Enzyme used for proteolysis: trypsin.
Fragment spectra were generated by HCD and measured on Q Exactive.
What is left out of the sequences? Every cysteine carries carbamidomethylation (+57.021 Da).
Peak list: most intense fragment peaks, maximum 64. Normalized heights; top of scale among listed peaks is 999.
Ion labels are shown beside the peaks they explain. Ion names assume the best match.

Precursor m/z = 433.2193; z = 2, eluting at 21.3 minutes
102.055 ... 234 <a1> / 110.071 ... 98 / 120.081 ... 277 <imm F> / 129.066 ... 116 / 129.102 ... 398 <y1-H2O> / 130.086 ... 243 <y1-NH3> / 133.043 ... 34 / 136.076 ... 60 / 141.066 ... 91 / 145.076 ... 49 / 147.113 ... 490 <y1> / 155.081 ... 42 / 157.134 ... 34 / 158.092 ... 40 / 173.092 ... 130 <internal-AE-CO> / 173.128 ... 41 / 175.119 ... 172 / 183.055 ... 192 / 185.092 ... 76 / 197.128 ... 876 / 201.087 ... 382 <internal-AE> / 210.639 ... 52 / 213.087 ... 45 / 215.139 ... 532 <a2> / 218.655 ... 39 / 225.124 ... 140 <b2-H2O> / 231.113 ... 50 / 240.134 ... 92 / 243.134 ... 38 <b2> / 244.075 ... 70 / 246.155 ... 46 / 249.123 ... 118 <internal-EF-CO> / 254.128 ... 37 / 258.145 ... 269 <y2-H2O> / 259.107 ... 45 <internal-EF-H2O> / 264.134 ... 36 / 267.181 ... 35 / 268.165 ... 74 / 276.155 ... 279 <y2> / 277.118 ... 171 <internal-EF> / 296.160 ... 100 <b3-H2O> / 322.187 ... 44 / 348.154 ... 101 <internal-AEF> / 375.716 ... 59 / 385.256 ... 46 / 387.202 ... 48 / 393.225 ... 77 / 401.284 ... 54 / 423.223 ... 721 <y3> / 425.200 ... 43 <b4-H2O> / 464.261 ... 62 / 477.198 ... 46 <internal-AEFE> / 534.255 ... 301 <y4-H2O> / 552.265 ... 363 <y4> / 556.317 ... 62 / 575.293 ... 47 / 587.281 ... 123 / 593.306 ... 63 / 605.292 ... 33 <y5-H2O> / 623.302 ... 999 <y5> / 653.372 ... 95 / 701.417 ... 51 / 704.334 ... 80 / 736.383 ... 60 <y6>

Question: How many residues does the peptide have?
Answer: Its length is 7 residues.

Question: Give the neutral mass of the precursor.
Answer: That works out to 864.424 Da: (m/z − 1.00728) × 2.

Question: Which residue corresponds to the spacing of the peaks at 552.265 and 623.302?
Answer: Gap: 71.037 | Match: alanine (A) | Residue mass: 71.037

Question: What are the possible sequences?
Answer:
1) ELAEFEK [almost certain, 99%]